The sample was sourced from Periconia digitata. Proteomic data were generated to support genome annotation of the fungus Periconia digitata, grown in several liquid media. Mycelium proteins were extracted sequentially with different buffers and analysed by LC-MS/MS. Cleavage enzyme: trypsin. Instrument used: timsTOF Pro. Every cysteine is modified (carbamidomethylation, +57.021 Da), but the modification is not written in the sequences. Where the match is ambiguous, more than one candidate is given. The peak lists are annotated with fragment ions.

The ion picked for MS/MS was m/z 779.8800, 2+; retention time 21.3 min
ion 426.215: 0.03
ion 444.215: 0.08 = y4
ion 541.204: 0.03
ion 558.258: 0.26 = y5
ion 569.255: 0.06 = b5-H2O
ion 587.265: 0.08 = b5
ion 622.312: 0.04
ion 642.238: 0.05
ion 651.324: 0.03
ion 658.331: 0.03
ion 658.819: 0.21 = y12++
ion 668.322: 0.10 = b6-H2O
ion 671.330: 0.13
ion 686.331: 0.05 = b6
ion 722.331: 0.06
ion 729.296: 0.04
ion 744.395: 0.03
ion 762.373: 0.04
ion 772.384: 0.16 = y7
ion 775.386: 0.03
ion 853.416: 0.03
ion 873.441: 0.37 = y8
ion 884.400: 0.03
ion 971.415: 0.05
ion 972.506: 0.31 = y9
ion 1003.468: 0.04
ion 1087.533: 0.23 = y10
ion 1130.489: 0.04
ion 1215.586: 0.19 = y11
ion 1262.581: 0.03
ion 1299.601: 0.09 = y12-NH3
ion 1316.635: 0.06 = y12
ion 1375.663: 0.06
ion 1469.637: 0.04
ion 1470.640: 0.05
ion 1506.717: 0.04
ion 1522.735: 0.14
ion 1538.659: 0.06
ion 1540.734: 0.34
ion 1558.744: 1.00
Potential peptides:
* EITQDVTTINGPDR: 0.99
Molecular formula: C64H107N19O26
Precursor mass error: -11.6 ppm
Bond coverage: 8 of 13
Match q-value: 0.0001
Protein: Core Histone H2A/H2B/H3 domain-containing protein (PDIGIT_LOCUS6166, A0A9W4UBT3)
Protein positions: 87-100
Protein's organism: Periconia digitata
Observed mass: 1557.745 Da